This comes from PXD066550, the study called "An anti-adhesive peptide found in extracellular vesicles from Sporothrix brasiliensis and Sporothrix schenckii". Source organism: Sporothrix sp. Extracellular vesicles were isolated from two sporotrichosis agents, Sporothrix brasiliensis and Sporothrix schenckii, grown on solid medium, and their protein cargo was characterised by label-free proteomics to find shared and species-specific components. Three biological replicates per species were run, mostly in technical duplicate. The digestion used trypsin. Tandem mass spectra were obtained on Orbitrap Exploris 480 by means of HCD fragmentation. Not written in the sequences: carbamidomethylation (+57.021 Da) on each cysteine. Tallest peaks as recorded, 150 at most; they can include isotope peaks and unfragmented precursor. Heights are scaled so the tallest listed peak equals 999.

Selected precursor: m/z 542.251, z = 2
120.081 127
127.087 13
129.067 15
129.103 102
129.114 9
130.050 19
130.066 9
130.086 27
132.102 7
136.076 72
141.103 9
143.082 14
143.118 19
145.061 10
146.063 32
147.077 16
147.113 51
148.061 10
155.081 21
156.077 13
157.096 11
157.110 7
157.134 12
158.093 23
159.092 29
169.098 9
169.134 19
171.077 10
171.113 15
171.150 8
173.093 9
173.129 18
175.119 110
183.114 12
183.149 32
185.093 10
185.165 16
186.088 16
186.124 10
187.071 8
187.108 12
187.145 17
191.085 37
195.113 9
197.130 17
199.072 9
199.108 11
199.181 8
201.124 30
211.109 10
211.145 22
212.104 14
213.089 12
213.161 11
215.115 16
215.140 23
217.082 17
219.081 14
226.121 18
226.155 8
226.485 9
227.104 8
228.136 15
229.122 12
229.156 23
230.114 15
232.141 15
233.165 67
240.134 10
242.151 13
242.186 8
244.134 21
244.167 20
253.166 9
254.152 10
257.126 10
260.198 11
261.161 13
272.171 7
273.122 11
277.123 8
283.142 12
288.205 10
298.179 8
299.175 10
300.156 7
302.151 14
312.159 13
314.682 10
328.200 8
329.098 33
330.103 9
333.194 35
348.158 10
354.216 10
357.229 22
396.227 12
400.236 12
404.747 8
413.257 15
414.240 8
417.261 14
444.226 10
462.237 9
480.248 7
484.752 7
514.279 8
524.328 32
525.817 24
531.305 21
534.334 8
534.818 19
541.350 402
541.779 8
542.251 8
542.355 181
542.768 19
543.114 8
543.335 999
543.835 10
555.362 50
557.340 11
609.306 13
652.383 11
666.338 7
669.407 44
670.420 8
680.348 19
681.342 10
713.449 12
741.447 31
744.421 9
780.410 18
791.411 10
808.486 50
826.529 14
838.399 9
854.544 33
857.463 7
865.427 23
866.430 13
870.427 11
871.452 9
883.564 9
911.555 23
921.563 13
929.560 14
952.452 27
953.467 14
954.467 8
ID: MSGQAFEWK
Reliability: 0.99
Mods: none
Molecular formula: C49H70N12O14S
Calculated mass: 1082.4855 Da
Bond coverage: 7 of 8
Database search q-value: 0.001
Precursor neutral mass: 1082.487 Da
Residues the ladder does not order: G3-Q4
Ion assignments: y1 147.113, y2 333.194, y3 462.237, y4 609.306, y5 680.348, y7 865.427, y8 952.452, b2 219.081, y1-H2O 129.103, y1-NH3 130.086, y3-H2O 444.226, a2 191.085, p²⁺ 542.251, immonium F 120.081, immonium W 159.092, y7 13C 866.430